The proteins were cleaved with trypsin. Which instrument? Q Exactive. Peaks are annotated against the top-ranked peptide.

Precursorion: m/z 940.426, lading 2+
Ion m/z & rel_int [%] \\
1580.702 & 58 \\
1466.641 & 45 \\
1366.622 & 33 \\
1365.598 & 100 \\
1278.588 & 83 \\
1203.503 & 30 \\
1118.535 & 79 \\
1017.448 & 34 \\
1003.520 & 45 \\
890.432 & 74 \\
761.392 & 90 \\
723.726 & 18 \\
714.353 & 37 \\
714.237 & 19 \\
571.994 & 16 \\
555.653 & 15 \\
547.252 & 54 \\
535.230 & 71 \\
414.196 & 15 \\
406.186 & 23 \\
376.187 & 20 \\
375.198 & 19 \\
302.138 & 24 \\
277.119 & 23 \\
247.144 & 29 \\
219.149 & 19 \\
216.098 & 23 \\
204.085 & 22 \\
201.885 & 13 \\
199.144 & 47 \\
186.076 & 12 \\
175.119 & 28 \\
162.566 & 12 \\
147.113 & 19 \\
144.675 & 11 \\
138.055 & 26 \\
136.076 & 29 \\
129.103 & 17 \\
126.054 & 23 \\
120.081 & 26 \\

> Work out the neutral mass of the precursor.
Computed: 1878.837 Da. Method: (m/z − 1.00728) × 2.

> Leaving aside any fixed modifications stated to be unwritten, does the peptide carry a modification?
Modified: yes (carbamidomethylation on C7 and carbamidomethylation on C15).

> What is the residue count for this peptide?
Length: 16 residues.

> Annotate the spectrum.
m/z 1365.60: y11+
m/z 761.39: y6+
m/z 1278.59: y10+
m/z 1118.54: y9+
m/z 890.43: y7+
m/z 535.23: y4+
m/z 1580.70: y13+
m/z 1003.52: y8+
m/z 1466.64: y12+
m/z 175.12: y1+
m/z 216.10: int. NT
m/z 406.19: y3+
m/z 414.20: b4+

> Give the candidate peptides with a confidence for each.
DAINTSC[+57.0215]DIELLEAC[+57.0215]R, probability 99%

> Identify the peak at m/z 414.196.
The ion b4+ gives the peak at m/z 414.196; it corresponds to the first 4 residues (DAIN), charge 1+.